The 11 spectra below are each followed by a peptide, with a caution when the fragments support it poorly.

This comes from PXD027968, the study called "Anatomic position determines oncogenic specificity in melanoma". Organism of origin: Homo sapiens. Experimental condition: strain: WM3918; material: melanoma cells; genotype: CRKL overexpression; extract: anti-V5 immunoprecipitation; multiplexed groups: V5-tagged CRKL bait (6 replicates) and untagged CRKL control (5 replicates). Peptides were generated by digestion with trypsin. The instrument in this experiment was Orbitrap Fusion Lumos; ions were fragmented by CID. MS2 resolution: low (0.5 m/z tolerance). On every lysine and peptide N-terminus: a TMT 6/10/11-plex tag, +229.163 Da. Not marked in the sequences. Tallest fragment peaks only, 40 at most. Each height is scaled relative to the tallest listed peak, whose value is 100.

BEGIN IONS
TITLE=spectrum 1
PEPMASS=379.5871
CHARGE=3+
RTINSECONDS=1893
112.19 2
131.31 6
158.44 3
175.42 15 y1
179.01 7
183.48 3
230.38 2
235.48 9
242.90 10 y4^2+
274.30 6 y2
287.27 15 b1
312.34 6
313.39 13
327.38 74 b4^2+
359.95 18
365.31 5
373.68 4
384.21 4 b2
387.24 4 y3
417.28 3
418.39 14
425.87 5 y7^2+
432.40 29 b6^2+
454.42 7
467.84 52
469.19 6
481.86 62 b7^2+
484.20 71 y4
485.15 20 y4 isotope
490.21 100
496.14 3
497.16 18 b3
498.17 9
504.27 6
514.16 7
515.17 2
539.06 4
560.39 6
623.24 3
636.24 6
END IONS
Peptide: GPIRPIVR
Assignment confidence: firm
Other contenders: none
Modifications: only the fixed ones
Bond coverage: 7 of 7
Observed mass: 1135.739 Da
Specificity: one end was not made by the enzyme
Residues the ladder does not order: none

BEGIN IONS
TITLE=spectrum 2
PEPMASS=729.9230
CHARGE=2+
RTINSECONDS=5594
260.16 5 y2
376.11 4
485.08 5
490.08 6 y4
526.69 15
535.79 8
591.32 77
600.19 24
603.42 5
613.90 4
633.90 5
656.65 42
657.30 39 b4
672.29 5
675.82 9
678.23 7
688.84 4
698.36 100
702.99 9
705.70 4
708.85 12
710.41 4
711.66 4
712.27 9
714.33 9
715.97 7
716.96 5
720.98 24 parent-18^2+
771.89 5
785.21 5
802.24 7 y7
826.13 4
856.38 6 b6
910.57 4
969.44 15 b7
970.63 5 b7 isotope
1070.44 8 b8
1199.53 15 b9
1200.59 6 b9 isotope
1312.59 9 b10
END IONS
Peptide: LQSVQALTEIQ
Assignment confidence: firm
Other contenders: none
Modifications: only the fixed ones
Bond coverage: 6 of 10
Observed mass: 1457.831 Da
Specificity: one end was not made by the enzyme
Residues the ladder does not order: L1-V4, Q5-A6

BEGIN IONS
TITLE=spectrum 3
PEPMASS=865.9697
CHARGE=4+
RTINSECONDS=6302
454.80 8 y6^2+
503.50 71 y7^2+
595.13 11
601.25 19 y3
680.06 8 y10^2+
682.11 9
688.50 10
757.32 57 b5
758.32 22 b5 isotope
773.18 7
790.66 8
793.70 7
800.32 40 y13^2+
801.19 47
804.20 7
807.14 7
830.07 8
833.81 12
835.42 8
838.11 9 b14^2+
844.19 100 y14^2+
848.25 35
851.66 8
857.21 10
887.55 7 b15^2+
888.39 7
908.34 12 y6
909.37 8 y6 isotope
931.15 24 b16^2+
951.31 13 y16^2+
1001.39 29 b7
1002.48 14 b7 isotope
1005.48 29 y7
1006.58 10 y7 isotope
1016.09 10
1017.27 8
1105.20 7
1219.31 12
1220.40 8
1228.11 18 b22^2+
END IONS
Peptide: LFAPVPFPSGSTEDVSPSGPQQPPPLPQK as its M+1 isotope
Assignment confidence: good
Other contenders: none
Modifications: only the fixed ones
Bond coverage: 10 of 28
Observed mass: 3459.850 Da (M+1 peak)
Residues the ladder does not order: L1-V5, P6-F7, P8-E13, P17-G19, P20-Q22, P24-L26, P27-K29

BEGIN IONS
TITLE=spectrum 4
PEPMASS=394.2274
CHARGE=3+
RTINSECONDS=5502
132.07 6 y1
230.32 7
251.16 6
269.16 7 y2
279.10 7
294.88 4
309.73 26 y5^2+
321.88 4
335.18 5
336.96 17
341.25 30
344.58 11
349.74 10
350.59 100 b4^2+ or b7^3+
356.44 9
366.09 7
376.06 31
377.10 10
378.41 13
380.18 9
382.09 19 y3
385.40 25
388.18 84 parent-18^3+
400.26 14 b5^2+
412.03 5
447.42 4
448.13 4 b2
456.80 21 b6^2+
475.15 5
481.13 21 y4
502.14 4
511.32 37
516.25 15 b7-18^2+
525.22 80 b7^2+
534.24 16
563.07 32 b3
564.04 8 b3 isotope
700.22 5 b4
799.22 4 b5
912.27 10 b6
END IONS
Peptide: AFDHVLHL
Assignment confidence: firm
Other contenders: none
Modifications: only the fixed ones
Bond coverage: 6 of 7
Observed mass: 1179.660 Da
Specificity: one end was not made by the enzyme
Residues the ladder does not order: A1-F2

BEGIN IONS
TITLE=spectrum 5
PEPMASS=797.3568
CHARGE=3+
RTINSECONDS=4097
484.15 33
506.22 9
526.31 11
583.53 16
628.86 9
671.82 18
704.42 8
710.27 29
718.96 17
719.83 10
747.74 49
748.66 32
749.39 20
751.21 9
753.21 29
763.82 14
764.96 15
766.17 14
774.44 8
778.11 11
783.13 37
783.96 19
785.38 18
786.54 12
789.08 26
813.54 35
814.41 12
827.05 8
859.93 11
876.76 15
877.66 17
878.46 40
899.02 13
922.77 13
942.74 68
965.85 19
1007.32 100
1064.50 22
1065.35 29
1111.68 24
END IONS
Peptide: none found
Observed mass: 2389.049 Da

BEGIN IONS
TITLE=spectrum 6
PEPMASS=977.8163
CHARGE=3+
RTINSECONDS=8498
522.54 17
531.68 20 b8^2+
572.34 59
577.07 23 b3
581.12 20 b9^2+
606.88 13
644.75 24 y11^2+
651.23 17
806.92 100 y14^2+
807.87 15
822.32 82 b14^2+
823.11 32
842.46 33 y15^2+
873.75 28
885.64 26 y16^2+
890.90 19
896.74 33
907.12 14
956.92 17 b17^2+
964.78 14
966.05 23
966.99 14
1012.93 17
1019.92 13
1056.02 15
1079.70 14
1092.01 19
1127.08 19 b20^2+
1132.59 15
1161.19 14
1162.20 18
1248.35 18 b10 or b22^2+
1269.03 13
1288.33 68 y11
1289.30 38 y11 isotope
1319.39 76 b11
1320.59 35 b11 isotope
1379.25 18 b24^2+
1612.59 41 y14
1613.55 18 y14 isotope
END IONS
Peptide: YPSPPM(+15.99)GSVSAPNLPTAED(-18.01)NLEYVR
Assignment confidence: speculative
Other contenders: YPSPPM(+15.99)GSVSAPNLPTAE(-18.01)DNLEYVR [speculative]; YPSPPM(+15.99)GSVSAPNLPTAEDNLE(-18.01)YVR [speculative]
The fragments leave the site open.
Observed mass: 2930.427 Da

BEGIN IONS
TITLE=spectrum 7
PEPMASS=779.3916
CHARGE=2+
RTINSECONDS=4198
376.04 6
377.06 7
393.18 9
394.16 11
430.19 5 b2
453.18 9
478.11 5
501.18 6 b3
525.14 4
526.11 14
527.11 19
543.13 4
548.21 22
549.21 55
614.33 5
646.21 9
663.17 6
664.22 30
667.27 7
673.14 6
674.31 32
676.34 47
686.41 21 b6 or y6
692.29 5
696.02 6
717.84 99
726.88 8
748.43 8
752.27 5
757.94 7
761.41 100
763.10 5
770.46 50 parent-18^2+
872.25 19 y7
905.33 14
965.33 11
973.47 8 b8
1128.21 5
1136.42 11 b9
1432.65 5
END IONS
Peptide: TVAGGAWTYNTTS
Assignment confidence: good
Other contenders: none
Modifications: only the fixed ones
Bond coverage: 5 of 12
Observed mass: 1556.769 Da
Specificity: one end was not made by the enzyme
Residues the ladder does not order: T1-V2, G4-A6, W7-T8, N10-S13

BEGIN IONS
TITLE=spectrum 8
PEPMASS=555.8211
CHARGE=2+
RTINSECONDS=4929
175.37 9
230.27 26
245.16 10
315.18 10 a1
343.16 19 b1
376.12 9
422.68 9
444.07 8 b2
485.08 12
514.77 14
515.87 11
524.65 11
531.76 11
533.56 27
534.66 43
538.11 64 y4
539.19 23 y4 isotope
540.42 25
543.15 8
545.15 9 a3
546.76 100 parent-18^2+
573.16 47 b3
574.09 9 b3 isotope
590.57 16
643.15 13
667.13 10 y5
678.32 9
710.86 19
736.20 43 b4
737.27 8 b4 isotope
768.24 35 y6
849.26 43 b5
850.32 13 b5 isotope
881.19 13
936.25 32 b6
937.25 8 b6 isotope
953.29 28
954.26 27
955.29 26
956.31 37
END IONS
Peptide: LTEYLSR
Assignment confidence: firm
Other contenders: none
Modifications: only the fixed ones
Bond coverage: 6 of 6
Observed mass: 1109.628 Da
Specificity: one end was not made by the enzyme
Residues the ladder does not order: none

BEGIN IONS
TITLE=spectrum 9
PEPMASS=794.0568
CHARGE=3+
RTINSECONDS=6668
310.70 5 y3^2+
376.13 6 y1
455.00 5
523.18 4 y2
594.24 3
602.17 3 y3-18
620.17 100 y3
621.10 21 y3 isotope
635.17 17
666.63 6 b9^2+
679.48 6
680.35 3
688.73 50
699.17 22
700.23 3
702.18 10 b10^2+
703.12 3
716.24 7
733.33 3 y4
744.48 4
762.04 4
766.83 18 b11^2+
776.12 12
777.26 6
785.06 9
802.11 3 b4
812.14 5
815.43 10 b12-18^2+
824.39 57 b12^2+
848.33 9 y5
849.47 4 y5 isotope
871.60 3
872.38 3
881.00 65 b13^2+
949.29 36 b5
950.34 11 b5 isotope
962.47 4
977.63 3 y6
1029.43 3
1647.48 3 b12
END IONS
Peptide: TLY(+79.97)DFPGNDAEDLPFK
Assignment confidence: firm
Other contenders: none
Modifications: phosphorylation on Y3
Bond coverage: 9 of 15
Observed mass: 2379.149 Da
Residues the ladder does not order: T1-D4, P6-D9

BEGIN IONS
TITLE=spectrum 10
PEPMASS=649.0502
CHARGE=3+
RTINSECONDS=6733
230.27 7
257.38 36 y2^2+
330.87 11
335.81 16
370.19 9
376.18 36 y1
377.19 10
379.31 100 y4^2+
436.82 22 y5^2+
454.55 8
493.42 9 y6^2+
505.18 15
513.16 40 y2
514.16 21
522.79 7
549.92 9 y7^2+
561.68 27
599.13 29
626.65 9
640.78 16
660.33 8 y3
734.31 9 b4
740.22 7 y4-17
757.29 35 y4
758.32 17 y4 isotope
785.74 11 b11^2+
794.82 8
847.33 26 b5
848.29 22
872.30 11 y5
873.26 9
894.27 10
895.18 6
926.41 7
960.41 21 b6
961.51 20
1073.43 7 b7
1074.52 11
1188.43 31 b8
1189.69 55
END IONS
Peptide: FFE(-18.01)VILIDPFHK
Assignment confidence: good
Other contenders: none
Modifications: dehydration on E3
Bond coverage: 8 of 11
Observed mass: 1944.129 Da
Residues the ladder does not order: F1-V4

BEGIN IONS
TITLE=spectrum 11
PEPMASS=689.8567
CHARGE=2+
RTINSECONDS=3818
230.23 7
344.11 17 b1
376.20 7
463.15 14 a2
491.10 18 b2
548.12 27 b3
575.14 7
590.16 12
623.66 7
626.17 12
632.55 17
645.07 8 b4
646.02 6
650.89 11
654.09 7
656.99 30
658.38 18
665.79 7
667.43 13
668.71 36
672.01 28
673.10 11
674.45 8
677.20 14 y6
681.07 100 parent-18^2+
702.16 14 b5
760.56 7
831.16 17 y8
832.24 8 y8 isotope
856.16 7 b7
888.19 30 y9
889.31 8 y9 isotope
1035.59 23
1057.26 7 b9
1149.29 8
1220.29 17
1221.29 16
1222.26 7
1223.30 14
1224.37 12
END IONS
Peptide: NFGPGPGSNFR
Assignment confidence: firm
Other contenders: none
Modifications: only the fixed ones
Bond coverage: 7 of 10
Observed mass: 1377.699 Da
Specificity: one end was not made by the enzyme
Residues the ladder does not order: P6-G7, S8-N9, F10-R11